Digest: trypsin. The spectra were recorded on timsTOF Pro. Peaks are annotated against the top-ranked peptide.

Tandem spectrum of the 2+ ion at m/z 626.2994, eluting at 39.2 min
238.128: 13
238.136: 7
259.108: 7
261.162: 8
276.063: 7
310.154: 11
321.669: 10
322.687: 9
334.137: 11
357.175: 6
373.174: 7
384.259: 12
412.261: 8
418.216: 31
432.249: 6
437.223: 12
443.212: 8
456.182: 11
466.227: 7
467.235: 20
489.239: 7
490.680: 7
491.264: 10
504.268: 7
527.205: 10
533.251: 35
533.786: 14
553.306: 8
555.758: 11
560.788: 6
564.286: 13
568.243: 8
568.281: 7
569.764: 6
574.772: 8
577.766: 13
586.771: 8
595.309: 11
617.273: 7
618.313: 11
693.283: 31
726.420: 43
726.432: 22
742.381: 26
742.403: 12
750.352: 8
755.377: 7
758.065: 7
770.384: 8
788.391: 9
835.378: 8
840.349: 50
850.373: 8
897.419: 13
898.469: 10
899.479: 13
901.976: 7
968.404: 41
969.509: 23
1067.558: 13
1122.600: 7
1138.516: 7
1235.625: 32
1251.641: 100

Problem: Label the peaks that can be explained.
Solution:
418.216	y3
533.251	y4
693.283	y5
840.349	y6
968.404	y7
1138.516	y9
569.764	y9++
412.261	b4

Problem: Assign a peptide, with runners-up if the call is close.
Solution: LGIQFC(+57.02)DWGR
How sure: firm, 99%

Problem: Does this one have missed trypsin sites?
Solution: None present.

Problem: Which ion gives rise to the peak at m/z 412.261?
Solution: That peak, m/z 412.261, is b4: the first 4 residues (LGIQ), charge 1+.

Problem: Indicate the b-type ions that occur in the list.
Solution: b4.

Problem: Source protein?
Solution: Tryptophan halogenase (CCNA_02896, A0A0H3CBS9), residues 79 to 88.